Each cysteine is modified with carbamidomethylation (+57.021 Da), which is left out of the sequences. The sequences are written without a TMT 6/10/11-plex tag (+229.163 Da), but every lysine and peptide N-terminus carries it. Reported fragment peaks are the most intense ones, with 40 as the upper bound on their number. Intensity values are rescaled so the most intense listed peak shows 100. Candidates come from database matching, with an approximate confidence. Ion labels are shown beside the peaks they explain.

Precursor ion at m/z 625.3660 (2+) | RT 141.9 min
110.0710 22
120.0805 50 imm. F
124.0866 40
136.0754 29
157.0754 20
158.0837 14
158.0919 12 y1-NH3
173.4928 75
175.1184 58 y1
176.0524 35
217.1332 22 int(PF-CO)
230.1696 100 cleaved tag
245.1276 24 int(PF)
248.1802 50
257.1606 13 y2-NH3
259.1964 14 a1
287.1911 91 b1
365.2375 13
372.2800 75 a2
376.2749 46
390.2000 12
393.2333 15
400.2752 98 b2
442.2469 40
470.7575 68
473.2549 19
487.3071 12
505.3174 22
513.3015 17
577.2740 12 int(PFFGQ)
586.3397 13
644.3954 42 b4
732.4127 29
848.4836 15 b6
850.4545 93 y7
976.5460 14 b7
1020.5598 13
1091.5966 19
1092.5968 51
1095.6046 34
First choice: GIPFFGQVR
P(correct): 99%
Modified residues: only the fixed ones | Monoisotopic mass: 1248.7182 Da | Error: -0.6 ppm | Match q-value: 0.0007 | Observed mass: 1248.717 Da | Order not shown by the fragments: P3-F4, F5-G6

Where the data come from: The sample was obtained from Sus scrofa domesticus. The study asks how low cumulative doses of doxorubicin affect the myocardium of pigs with pre-existing left ventricular pressure overload from aortic banding. Sixteen pigs were split into control, doxorubicin, banding and banding plus doxorubicin groups, and the heart tissue was analysed by TMT10plex quantitative proteomics, with groups mixed within each multiplex run. Recorded for this sample: strain: Large White; material: myocardial tissue. Digestion: trypsin. Instrument = Orbitrap Fusion; fragmentation = HCD.